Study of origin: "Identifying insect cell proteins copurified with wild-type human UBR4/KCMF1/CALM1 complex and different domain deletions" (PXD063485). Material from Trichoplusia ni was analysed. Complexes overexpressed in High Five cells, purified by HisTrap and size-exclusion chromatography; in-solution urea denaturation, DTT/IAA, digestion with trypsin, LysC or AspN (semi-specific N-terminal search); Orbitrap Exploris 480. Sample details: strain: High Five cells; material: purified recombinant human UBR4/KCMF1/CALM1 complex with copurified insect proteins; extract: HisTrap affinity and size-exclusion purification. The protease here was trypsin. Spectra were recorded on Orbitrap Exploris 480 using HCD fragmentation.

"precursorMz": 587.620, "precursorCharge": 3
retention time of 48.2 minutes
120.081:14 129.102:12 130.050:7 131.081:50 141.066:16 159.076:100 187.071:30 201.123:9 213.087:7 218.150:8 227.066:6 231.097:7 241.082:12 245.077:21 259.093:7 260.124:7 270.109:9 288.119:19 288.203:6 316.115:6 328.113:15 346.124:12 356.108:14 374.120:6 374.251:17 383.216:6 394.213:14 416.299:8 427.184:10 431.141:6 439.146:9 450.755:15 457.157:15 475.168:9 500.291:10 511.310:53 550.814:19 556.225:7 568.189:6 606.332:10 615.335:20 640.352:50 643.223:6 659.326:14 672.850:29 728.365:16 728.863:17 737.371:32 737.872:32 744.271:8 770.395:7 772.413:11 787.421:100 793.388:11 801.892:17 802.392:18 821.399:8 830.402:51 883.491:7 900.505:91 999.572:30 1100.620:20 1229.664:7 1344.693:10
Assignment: TGEEDETVLFEHRAK (prob. 0.99)
Mods: none | Theoretical neutral mass: 1759.8377 Da | Intensity explained: 91% | Cleavages seen: 13 of 14 | Protein's organism: Trichoplusia ni | Observed mass: 1759.838 Da
Fragment ions: 218.15: y2+; 374.25: y3+; 511.31: y4+; 640.35: y5+; 787.42: y6+; 394.21: y6++; 900.51: y7+; 450.76: y7++; 999.57: y8+; 500.29: y8++; 1100.62: y9+; 550.81: y9++; 1229.66: y10+; 615.34: y10++; 1344.69: y11+; 672.85: y11++; 737.37: y12++; 801.89: y13++; 830.40: y14++; 159.08: b2+; 288.12: b3+; 129.10: y1-H2O+; 201.12: y2-NH3+; 770.40: y6-NH3+; 606.33: y10-H2O++; 728.37: y12-H2O++; 728.86: y12-NH3++; 821.40: y14-H2O++; 141.07: b2-H2O+; 270.11: b3-H2O+; 643.22: b6-H2O+; 744.27: b7-H2O+; 131.08: a2+; 260.12: a3+; 187.07: internal-GE; 213.09: internal-ET-H2O; 227.07: internal-ED-H2O; 231.10: internal-ET; 241.08: internal-EE-H2O; 245.08: internal-ED; 259.09: internal-EE; 316.12: internal-GEE; 328.11: internal-DET-H2O; 346.12: internal-DET; 356.11: internal-EED-H2O; 374.12: internal-EED; 431.14: internal-GEED; 475.17: internal-EDET; 120.08: imm F; 737.87: y12++ M+1; 802.39: y13++ M+1